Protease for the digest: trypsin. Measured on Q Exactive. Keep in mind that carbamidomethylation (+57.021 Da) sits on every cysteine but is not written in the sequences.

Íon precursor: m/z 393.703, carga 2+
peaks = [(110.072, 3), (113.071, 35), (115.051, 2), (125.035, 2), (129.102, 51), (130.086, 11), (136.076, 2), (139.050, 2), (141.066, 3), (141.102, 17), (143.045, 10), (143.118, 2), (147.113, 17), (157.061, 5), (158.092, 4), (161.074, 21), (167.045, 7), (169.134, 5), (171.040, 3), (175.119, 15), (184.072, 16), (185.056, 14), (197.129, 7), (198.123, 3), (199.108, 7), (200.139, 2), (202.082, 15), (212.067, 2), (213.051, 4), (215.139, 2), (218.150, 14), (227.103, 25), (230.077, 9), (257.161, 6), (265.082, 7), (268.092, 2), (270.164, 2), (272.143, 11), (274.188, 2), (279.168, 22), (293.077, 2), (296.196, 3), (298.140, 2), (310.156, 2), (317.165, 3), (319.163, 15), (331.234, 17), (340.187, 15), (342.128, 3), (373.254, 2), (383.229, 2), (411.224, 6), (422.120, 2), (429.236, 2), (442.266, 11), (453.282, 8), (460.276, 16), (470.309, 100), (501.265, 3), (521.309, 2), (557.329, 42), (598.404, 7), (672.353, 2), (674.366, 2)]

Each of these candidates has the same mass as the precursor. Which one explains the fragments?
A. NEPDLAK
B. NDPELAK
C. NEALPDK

(B)
Counting the matched b and y ions gives 4 for A, 8 for B and 2 for C.

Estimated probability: 95%
Marked peaks: y1-H2O (129.10) | y5 (557.33) | y5(2+) (279.17) | y1 (147.11) | y3 (331.23) | y4 (460.28) | int PEL (340.19) | a2 (202.08) | y2 (218.15) | y1-NH3 (130.09) | y4-H2O (442.27) | b2 (230.08) | int PELA (411.22) | b2-NH3 (213.05) | int DPE (342.13) | y2-H2O (200.14) | y5-H2O(2+) (270.16) | b2-H2O (212.07) | y6 (672.35)